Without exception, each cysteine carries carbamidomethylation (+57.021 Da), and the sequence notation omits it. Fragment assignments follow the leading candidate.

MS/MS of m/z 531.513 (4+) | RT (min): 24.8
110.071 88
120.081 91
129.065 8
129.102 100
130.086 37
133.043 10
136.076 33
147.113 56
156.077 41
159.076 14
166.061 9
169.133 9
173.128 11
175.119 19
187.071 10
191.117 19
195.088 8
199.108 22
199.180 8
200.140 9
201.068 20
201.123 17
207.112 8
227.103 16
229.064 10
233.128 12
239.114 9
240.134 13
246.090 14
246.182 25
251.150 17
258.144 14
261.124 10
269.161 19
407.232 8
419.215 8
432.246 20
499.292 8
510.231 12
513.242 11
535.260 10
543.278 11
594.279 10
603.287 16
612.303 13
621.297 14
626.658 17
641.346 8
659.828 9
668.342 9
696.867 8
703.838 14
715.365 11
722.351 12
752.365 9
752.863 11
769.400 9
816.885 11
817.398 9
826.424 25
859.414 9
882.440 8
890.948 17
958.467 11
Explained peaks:
  110.07 imm(H)
  129.10 y1-H2O
  130.09 y1-NH3
  147.11 y1
  229.06 b2-NH3
  240.13 int. LGS-H2O
  246.09 b2
  246.18 y2
  258.14 int. LGS
  432.25 y4
  543.28 y5-NH3
  626.66 y17+++
  769.40 y14++
  826.42 y15++
  882.44 y16-NH3++
  890.95 y16++
Match: MNPENEQHRLGSGLQGEVK [good]
Calculated monoisotopic mass: 2122.0225 Da
Share of listed intensity explained: 40%
Neutral mass: 2122.023 Da
Residues whose order the peaks leave open: M1-N2, E6-Q15, G16-E17

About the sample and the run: Sample details: run type: standard. Note that fragmentation was by HCD. Origin: chemical peptide synthesis.